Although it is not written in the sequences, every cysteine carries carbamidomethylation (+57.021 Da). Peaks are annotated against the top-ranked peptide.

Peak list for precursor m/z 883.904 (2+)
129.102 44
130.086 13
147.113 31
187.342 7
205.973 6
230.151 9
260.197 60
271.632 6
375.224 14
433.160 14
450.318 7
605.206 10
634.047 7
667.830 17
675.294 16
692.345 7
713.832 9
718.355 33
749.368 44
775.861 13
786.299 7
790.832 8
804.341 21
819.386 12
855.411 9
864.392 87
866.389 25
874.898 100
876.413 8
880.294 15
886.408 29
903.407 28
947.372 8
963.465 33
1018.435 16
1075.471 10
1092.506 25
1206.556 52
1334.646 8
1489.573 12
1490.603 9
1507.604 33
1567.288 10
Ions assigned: 147.113 [y1 +K], 260.197 [y2 +I], 375.224 [y3 +D], 692.345 [y6 +TSE], 749.368 [y7 +G], 864.392 [y8 +N(+0.98)], 963.465 [y9 +V], 1092.506 [y10 +E], 1206.556 [y11 +N], 1334.646 [y12 +K], 667.830 [y12(2+)], 718.355 [y13(2+) +T], 775.861 [y14(2+) +D], 819.386 [y15(2+) +S], 433.160 [b4], 675.294 [b6 +KN], 804.341 [b7 +E], 903.407 [b8 +V], 1018.435 [b9 +N(+0.98)], 1075.471 [b10 +G], 1507.604 [b14], 129.102 [y1-H2O], 130.086 [y1-NH3], 1489.573 [b14-H2O], 1490.603 [b14-NH3], 874.898 [prec-H2O(2+)], 230.151 [internal TK]
Match: ESDTKNEVN(+0.98)GTSEDIK - 0.99
Calculated monoisotopic mass: 1765.7854 Da; Explained intensity: 82%; Cleavages seen: 13 of 15; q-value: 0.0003; Stretches of unproven order: T11-E13

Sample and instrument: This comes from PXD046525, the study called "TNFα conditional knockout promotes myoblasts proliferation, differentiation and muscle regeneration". Organism(s): Mus musculus. The study asks how loss of TNFα in muscle affects myoblast differentiation and which proteins in the TNFα pathway change. Primary myoblasts from floxed control and TNFα conditional knockout mice were differentiated for 2 days, and their nuclear and cytoplasmic proteins were profiled separately. Experimental condition: material: primary myoblasts; genotype: floxed control (Tnf flox); time: 2 days differentiation; extract: nuclear protein fraction. Protease used: trypsin. These are HCD spectra acquired on Orbitrap Exploris 480.